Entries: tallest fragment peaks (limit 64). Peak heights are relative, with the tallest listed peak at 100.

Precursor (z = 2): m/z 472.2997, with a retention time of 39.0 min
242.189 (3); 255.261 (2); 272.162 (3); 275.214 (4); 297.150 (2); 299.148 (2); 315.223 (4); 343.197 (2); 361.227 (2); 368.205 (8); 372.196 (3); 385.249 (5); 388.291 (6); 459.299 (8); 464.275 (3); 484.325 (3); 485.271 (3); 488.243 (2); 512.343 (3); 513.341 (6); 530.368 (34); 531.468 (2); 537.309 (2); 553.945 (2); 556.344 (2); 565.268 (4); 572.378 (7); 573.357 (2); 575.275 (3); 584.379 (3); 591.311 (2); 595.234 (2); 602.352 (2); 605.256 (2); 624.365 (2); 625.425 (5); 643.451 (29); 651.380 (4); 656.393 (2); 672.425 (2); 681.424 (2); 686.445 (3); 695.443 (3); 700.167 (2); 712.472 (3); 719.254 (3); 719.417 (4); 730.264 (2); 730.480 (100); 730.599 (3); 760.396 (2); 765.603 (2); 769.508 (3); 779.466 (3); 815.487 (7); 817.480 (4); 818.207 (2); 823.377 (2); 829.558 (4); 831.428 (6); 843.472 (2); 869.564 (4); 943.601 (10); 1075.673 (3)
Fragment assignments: y3 = 388.291, y5 = 530.368, y6 = 643.451, y7 = 730.480, y8 = 829.558, b6 = 485.271, y5-17 = 513.341, y7-18 = 712.472, b8-18 = 651.380, b9-18 = 779.466, internal-SLA = 272.162, internal-SLAA = 343.197
Call: GGVSLAALKK
Chance of being right: 0.99
Lower-ranked matches: none
Matched intensity: 54%
Protein: Histone H1.1 (H1-1, Q02539)
Location: 58-67
Observed mass: 942.585 Da
Order taken from the database: L8-K10

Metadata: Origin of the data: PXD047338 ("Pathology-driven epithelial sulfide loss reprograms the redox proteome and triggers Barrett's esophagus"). Taxon: Homo sapiens. Sample conditions: material: esophageal biopsy. The protein sample was treated with trypsin for digestion. Note that the instrument was timsTOF Pro 2.